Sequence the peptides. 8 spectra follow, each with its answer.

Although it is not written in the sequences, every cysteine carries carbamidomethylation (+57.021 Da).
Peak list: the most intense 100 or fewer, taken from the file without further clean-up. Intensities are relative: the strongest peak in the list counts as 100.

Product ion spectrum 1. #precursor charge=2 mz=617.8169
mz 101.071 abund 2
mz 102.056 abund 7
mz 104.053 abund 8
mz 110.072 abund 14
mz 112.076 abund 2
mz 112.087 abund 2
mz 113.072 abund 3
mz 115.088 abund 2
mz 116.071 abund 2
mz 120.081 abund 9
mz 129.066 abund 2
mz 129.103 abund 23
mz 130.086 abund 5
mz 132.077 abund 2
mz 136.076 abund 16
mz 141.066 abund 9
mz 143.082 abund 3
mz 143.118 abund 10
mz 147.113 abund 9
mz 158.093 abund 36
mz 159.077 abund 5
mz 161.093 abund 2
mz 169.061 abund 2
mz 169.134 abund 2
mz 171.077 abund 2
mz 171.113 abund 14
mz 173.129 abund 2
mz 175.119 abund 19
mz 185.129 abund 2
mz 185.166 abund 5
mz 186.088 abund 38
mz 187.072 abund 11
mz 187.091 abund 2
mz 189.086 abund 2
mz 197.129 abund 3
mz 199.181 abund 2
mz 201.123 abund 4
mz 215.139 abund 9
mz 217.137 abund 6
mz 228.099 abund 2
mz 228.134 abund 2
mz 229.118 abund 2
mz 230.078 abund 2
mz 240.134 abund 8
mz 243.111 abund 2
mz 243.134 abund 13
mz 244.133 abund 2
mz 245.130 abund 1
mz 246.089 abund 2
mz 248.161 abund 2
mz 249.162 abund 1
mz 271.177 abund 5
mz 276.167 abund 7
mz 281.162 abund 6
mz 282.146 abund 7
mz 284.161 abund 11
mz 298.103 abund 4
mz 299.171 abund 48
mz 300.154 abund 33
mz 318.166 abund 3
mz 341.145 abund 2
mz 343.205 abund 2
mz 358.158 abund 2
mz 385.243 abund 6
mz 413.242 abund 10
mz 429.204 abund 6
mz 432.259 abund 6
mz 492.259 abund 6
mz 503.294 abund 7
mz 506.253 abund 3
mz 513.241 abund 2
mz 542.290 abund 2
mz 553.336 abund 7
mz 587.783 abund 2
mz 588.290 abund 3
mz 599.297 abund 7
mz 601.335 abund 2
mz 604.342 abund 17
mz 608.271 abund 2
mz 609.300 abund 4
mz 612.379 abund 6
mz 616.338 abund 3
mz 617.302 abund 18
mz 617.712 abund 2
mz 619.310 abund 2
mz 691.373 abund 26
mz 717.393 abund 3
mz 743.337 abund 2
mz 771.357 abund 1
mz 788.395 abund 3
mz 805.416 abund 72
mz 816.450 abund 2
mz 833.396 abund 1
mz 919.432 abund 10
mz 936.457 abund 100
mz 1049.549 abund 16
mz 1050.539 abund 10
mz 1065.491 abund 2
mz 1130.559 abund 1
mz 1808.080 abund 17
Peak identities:
| m/z | ion |
|---|---|
| 175.119 | y1 |
| 276.167 | y2 |
| 432.259 | y4 |
| 503.294 | y5 |
| 604.342 | y6 |
| 691.373 | y7 |
| 805.416 | y8 |
| 936.457 | y9 |
| 1049.549 | y10 |
| 186.088 | b2 |
| 299.171 | b3 |
| 788.395 | y8-NH3 |
| 919.432 | y9-NH3 |
| 169.061 | b2-NH3 |
| 281.162 | b3-H2O |
| 282.146 | b3-NH3 |
| 158.093 | a2 |
| 271.177 | a3 |
| 609.300 | p-NH3²⁺ |
| 101.071 | internal-AG-CO |
| 129.066 | internal-AG |
| 161.093 | internal-ST-CO |
| 171.077 | internal-ST-H2O |
| 173.129 | internal-VT-CO |
| 185.129 | internal-AL |
| 189.086 | internal-ST |
| 201.123 | internal-VT |
| 217.137 | internal-LM-CO |
| 228.134 | internal-AGV |
| 245.130 | internal-LM |
| 246.089 | internal-MN |
| 104.053 | M immonium |
| 112.087 | R-NH3 immonium |
| 187.091 | b2 isotope |
Match: NALMNSTAGVTR (99%)
PTMs: none
Bond coverage: 9 of 11
Order not fixed by the main ion series: N1-A2, G9-V10

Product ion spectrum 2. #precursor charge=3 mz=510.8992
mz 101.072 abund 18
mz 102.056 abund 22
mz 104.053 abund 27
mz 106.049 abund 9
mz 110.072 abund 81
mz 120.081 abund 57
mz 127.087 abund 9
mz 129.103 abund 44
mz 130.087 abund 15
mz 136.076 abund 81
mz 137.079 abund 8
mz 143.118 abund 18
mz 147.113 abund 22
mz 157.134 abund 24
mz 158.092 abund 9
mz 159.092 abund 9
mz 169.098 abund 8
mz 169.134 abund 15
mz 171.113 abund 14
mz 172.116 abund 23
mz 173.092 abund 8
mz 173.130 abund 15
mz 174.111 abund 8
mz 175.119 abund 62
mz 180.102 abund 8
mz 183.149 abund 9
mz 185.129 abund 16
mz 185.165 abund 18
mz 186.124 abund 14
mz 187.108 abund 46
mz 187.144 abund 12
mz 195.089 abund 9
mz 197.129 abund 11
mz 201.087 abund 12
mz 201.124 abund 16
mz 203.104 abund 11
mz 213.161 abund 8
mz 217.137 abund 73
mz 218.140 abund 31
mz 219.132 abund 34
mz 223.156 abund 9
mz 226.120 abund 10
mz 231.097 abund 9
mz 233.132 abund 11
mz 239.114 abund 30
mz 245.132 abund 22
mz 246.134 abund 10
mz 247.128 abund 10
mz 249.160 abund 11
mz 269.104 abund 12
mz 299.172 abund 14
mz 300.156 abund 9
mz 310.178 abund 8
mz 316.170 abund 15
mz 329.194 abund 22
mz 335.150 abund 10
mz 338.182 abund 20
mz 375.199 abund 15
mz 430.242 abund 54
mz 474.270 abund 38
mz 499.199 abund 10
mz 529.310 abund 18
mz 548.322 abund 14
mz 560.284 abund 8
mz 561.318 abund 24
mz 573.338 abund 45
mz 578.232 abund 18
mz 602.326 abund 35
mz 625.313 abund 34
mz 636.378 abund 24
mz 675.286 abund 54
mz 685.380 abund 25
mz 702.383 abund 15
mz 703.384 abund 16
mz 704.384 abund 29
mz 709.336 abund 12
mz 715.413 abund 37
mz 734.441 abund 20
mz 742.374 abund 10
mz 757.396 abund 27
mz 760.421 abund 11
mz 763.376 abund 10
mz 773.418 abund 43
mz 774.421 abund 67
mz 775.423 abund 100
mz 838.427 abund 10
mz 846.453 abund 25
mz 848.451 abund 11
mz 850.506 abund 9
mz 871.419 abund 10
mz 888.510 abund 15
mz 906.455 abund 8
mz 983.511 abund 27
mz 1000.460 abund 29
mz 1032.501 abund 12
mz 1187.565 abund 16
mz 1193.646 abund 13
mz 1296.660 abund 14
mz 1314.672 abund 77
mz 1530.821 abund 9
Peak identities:
| m/z | ion |
|---|---|
| 175.119 | y1 |
| 335.150 | y2 |
| 578.232 | y4 |
| 675.286 | y5 |
| 1032.501 | y8 |
| 231.097 | b2 |
| 499.199 | b4 |
| 709.336 | b6 |
| 158.092 | y1-NH3 |
| 203.104 | a2 |
| 102.056 | E immonium |
| 104.053 | M immonium |
| 110.072 | H immonium |
| 120.081 | F immonium |
Match: TEMHPLFPNECR (99%)
PTMs: only the fixed ones
Bond coverage: 7 of 11
Protein match: DNA-directed RNA polymerase subunit beta (Tb04.30O21.140, Q583H5)
Residues: 124-135
Order not fixed by the main ion series: T1-E2, M3-H4, P5-L6, N9-E10

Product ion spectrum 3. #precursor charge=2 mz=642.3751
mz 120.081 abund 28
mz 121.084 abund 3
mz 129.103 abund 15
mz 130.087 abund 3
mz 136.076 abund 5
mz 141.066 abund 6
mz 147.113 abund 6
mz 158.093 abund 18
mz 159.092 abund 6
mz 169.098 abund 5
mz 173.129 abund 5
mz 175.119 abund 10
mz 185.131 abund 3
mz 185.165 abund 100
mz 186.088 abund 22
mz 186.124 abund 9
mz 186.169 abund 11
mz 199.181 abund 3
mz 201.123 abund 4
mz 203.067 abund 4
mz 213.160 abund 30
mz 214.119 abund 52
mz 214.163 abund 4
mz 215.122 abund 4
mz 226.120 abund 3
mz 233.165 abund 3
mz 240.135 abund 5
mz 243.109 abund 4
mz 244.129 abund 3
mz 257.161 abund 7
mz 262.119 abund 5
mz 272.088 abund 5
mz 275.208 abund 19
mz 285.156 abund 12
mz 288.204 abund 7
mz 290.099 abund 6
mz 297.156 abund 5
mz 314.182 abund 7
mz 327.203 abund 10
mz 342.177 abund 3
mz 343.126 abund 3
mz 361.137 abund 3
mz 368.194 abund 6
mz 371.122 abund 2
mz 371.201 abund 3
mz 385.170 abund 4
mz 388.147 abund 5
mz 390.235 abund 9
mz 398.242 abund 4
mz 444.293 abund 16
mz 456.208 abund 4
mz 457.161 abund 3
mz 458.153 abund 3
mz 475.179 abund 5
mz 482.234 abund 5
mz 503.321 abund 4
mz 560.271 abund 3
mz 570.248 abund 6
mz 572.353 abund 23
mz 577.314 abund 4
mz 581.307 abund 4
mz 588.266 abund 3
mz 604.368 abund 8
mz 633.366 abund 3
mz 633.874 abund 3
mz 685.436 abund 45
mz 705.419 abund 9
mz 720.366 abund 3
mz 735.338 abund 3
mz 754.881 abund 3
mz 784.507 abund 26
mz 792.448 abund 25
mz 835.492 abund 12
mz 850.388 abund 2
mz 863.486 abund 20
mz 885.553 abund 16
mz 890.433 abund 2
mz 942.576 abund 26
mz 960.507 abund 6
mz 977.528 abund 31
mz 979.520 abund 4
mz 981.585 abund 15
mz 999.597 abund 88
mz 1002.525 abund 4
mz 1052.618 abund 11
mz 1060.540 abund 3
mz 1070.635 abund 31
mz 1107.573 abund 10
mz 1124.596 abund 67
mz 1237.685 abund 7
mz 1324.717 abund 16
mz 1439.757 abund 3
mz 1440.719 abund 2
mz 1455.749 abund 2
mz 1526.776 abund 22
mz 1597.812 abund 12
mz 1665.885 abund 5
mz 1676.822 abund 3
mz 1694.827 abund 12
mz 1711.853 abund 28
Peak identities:
| m/z | ion |
|---|---|
| 175.119 | y1 |
| 288.204 | y2 |
| 444.293 | y4 |
| 572.353 | y5 |
| 685.436 | y6 |
| 784.507 | y7 |
| 885.553 | y8 |
| 942.576 | y9 |
| 999.597 | y10 |
| 1070.635 | y11 |
| 214.119 | b3 |
| 285.156 | b4 |
| 342.177 | b5 |
| 158.093 | y1-NH3 |
| 981.585 | y10-H2O |
| 1052.618 | y11-H2O |
| 482.234 | b7-H2O |
| 581.307 | b8-H2O |
| 979.520 | b12-NH3 |
| 186.124 | a3 |
| 257.161 | a4 |
| 314.182 | a5 |
| 633.366 | p-H2O²⁺ |
| 186.088 | internal-AGG |
| 398.242 | internal-VIQG |
| 215.122 | b3 isotope |
Match: GGVAGGTVIQGVLR (99%)
PTMs: none
Bond coverage: 10 of 13
Protein match: protein-synthesizing GTPase (Tb11.01.4830, Q382L1)
Residues: 283-296
Order not fixed by the main ion series: G1-V3, G11-V12

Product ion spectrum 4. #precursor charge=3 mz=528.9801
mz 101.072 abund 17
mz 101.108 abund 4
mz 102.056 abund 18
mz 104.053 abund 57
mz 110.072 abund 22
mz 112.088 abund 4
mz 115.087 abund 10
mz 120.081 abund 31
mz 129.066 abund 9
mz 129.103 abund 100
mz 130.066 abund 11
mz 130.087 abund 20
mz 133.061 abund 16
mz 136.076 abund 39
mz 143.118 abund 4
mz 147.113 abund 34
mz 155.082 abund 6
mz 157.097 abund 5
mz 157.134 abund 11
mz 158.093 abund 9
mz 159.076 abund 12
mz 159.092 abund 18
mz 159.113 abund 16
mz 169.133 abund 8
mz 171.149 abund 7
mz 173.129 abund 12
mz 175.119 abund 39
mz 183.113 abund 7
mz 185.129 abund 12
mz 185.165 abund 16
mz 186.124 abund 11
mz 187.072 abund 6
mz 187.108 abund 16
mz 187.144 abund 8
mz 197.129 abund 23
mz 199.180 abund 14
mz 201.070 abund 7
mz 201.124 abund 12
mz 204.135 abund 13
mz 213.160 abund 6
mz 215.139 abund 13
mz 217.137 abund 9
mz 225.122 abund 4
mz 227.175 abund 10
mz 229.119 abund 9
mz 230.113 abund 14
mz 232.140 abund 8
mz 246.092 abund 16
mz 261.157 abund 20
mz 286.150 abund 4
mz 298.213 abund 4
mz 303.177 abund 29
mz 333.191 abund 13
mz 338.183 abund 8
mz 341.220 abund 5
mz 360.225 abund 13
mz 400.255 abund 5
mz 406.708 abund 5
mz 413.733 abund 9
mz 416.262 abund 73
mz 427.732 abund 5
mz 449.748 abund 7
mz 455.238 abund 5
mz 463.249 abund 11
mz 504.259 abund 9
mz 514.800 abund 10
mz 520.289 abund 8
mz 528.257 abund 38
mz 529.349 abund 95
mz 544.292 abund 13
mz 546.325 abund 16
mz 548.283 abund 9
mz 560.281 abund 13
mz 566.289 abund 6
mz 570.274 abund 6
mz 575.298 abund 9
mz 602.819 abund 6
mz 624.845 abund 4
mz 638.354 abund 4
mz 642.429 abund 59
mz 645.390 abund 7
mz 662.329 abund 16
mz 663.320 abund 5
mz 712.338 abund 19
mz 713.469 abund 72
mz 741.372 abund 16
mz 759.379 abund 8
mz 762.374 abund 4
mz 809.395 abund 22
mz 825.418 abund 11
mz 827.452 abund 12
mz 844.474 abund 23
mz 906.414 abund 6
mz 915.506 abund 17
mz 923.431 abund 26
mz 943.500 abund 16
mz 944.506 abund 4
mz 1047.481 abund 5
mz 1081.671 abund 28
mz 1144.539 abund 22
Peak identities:
| m/z | ion |
|---|---|
| 175.119 | y1 |
| 232.140 | y2 |
| 303.177 | y3 |
| 416.262 | y4 |
| 642.429 | y6 |
| 713.469 | y7 |
| 1081.671 | y11 |
| 504.259 | b4 |
| 759.379 | b7 |
| 943.500 | b9 |
| 158.093 | y1-NH3 |
| 286.150 | y3-NH3 |
| 741.372 | b7-H2O |
| 427.732 | b8-H2O²⁺ |
| 463.249 | b9-H2O²⁺ |
| 520.289 | b10-NH3²⁺ |
| 101.108 | a1 |
| 915.506 | a9 |
| 298.213 | internal-IAI |
| 112.088 | R-NH3 immonium |
| 944.506 | b9 isotope |
Match: KSCKPGTIAIILAGR (99%)
PTMs: only the fixed ones
Bond coverage: 8 of 14
Protein match: 60S ribosomal protein L6, putative (Tb10.26.0560, Q389K1)
Residues: 28-42
Order not fixed by the main ion series: K1-K4, P5-T7

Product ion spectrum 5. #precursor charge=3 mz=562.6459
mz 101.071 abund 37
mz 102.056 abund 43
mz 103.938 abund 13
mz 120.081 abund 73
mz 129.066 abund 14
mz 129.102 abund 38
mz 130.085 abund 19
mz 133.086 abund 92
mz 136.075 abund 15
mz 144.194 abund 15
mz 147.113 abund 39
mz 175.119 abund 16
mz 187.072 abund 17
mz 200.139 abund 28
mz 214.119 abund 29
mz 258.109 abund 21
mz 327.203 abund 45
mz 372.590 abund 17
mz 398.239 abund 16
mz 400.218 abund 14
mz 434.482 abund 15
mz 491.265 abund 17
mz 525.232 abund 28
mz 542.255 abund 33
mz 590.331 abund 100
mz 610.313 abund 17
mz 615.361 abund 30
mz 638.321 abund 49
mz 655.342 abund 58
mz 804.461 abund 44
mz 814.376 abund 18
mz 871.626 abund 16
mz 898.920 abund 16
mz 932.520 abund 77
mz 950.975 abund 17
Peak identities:
| m/z | ion |
|---|---|
| 147.113 | y1 |
| 491.265 | y4 |
| 590.331 | y5 |
| 804.461 | y7 |
| 932.520 | y8 |
| 129.066 | b2 |
| 258.109 | b3 |
| 542.255 | b6 |
| 655.342 | b7 |
| 129.102 | y1-H2O |
| 130.085 | y1-NH3 |
| 525.232 | b6-NH3 |
| 638.321 | b7-NH3 |
| 101.071 | a2 |
| 187.072 | internal-GE |
| 214.119 | internal-VN |
| 327.203 | internal-VNI |
| 398.239 | internal-AVNI |
| 102.056 | E immonium |
Match: AGEAVNIVQTLVNMVK (99%)
PTMs: none
Bond coverage: 9 of 15
Protein match: BRO1 domain-containing protein (Tb11.18.0002, Q386T1)
Residues: 456-471
Order not fixed by the main ion series: A1-G2, A4-N6, T10-L11, N13-V15

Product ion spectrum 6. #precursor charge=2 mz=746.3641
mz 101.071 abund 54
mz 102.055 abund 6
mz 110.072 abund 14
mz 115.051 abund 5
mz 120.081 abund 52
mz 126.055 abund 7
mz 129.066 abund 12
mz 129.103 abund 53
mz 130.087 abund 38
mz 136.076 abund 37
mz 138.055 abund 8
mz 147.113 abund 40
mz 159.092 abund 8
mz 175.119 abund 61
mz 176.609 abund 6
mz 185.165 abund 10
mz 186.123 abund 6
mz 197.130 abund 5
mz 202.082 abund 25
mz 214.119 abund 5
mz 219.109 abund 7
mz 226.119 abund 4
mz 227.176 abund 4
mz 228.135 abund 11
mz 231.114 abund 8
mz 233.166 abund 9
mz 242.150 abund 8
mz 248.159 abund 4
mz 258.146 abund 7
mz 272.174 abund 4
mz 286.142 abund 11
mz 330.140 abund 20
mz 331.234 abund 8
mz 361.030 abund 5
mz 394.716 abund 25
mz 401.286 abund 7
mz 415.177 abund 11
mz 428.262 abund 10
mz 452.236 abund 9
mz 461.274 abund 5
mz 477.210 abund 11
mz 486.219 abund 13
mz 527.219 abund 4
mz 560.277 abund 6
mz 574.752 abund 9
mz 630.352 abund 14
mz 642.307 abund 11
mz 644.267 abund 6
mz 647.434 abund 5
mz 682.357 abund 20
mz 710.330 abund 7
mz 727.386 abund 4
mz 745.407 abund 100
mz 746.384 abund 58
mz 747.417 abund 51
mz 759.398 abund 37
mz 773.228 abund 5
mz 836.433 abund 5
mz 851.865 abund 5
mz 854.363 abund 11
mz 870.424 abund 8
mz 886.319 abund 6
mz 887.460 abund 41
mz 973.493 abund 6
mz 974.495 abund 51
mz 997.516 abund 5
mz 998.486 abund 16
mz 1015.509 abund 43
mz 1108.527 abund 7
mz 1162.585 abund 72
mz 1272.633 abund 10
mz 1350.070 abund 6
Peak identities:
| m/z | ion |
|---|---|
| 175.119 | y1 |
| 401.286 | y3 |
| 630.352 | y5 |
| 759.398 | y6 |
| 887.460 | y7 |
| 1015.509 | y8 |
| 1162.585 | y9 |
| 202.082 | b2 |
| 330.140 | b3 |
| 477.210 | b4 |
| 870.424 | y7-NH3 |
| 998.486 | y8-NH3 |
| 1272.633 | y10-H2O |
| 101.071 | Q immonium |
| 102.055 | E immonium |
| 120.081 | F immonium |
Match: SNQFQQENDLLR (99%)
PTMs: none
Bond coverage: 8 of 11
Protein match: Flagellar attachment zone protein 1 (FAZ1, Q585H6)
Residues: 909-920
Order not fixed by the main ion series: S1-N2, N8-D9

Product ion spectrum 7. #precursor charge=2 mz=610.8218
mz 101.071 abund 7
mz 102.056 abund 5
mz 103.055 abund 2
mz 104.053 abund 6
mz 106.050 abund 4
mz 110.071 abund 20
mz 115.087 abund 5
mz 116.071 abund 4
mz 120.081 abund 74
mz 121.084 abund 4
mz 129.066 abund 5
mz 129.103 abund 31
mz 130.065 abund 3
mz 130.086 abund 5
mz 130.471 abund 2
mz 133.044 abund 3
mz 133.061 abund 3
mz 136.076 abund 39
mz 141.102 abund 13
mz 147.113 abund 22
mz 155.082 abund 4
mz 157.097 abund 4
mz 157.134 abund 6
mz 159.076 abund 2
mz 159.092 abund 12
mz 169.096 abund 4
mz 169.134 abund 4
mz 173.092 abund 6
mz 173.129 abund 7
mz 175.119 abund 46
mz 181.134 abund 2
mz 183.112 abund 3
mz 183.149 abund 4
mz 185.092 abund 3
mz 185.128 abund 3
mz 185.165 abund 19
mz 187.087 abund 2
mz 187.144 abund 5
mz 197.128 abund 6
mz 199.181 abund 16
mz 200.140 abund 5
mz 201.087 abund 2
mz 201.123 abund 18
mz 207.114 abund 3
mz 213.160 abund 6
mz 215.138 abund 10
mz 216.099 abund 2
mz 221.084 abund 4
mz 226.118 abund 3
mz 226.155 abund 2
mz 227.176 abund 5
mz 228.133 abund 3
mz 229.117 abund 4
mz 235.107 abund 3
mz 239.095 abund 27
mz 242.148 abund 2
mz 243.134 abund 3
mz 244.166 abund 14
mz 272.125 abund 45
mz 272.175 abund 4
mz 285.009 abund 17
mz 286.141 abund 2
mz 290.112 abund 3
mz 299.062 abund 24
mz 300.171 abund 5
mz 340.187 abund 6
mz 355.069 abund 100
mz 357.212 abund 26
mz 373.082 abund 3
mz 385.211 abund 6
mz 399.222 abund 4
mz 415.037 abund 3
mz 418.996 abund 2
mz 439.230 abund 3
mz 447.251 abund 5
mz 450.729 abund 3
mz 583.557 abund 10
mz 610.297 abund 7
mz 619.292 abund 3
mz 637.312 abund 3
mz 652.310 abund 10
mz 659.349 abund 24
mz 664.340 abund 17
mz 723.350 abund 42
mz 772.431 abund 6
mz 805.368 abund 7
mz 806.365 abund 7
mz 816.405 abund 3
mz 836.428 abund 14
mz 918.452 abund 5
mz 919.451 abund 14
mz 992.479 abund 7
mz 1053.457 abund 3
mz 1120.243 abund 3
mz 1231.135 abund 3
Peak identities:
| m/z | ion |
|---|---|
| 147.113 | y1 |
| 244.166 | y2 |
| 652.310 | y5 |
| 723.350 | y6 |
| 836.428 | y7 |
| 157.097 | b2 |
| 272.125 | b3 |
| 385.211 | b4 |
| 130.086 | y1-NH3 |
| 226.155 | y2-H2O |
| 659.349 | y6-CH4SO |
| 772.431 | y7-CH4SO |
| 129.103 | a2 |
| 357.212 | a4 |
| 286.141 | internal-GDL |
| 399.222 | internal-GDLI |
| 104.053 | M immonium |
| 120.081 | F immonium |
| 121.084 | F immonium isotope |
Match: VGDLIAFM[+15.9949]NPK (99%)
PTMs: oxidation on M8
Bond coverage: 7 of 10
Protein match: asparagine--tRNA ligase (Tb04.1H19.630, Q584F6)
Residues: 552-562
Order not fixed by the main ion series: V1-G2, F7-N9

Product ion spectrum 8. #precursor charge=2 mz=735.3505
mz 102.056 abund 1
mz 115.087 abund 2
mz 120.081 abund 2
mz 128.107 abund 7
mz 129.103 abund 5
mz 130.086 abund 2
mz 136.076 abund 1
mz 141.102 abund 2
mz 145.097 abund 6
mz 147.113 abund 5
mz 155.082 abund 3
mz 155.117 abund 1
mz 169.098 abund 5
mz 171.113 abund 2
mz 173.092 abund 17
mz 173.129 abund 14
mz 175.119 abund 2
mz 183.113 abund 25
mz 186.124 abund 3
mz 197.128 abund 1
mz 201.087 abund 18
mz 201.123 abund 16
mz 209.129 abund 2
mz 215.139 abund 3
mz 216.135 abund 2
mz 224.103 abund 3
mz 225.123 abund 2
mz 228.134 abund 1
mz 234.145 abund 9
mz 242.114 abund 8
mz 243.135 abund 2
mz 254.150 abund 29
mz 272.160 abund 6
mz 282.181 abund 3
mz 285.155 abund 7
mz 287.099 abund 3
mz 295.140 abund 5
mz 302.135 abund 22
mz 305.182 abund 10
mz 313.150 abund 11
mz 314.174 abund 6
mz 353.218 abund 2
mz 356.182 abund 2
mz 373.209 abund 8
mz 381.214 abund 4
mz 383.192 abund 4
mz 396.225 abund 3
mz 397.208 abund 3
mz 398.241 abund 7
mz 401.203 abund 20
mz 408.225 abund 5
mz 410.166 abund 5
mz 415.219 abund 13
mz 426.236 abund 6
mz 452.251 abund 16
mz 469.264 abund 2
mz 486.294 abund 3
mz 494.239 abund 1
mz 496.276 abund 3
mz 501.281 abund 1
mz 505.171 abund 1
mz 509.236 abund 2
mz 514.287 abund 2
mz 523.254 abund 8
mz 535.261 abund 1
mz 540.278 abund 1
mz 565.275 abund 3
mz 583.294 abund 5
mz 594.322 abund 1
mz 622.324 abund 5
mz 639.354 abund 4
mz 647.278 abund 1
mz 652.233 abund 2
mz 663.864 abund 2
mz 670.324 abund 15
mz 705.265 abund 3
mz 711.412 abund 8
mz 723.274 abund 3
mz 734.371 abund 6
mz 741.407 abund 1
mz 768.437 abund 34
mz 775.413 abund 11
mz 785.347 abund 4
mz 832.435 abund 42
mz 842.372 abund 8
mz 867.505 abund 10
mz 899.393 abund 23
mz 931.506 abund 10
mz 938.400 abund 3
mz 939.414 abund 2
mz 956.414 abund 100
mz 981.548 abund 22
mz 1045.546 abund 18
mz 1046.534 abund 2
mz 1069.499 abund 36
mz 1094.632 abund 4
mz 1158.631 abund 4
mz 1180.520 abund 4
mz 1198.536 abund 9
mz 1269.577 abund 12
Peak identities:
| m/z | ion |
|---|---|
| 147.113 | y1 |
| 234.145 | y2 |
| 305.182 | y3 |
| 452.251 | y4 |
| 583.294 | y5 |
| 670.324 | y6 |
| 785.347 | y7 |
| 842.372 | y8 |
| 899.393 | y9 |
| 956.414 | y10 |
| 1069.499 | y11 |
| 1198.536 | y12 |
| 1269.577 | y13 |
| 201.123 | b2 |
| 272.160 | b3 |
| 401.203 | b4 |
| 514.287 | b5 |
| 129.103 | y1-H2O |
| 130.086 | y1-NH3 |
| 216.135 | y2-H2O |
| 565.275 | y5-H2O |
| 938.400 | y10-H2O |
| 183.113 | b2-H2O |
| 254.150 | b3-H2O |
| 383.192 | b4-H2O |
| 496.276 | b5-H2O |
| 173.129 | a2 |
| 373.209 | a4 |
| 486.294 | a5 |
| 145.097 | internal-TA-CO |
| 155.082 | internal-TA-H2O |
| 171.113 | internal-LG |
| 173.092 | internal-TA |
| 201.087 | internal-AE |
| 215.139 | internal-EL-CO |
| 225.123 | internal-EL-H2O |
| 228.134 | internal-LGG |
| 243.135 | internal-EL |
| 285.155 | internal-LGGG |
| 287.099 | internal-GGGD |
| 302.135 | internal-TAE |
| 314.174 | internal-AEL |
| 415.219 | internal-TAEL |
| 102.056 | E immonium |
| 120.081 | F immonium |
Match: VTAELGGGDSMFASK (99%)
PTMs: none
Bond coverage: 13 of 14
Protein match: Glycerol kinase, glycosomal (GK, Q9NJP9)
Residues: 116-130
Order not fixed by the main ion series: V1-T2

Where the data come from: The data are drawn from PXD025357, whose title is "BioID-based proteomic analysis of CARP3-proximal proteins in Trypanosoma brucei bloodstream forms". The sample is from Trypanosoma brucei. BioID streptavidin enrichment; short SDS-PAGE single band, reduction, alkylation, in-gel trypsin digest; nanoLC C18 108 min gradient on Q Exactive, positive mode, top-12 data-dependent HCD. The sample was digested using trypsin. The mass spectrometer was Q Exactive. Peaks come from MaxQuant's processed lists, in which most multiply charged fragments are given as 1+.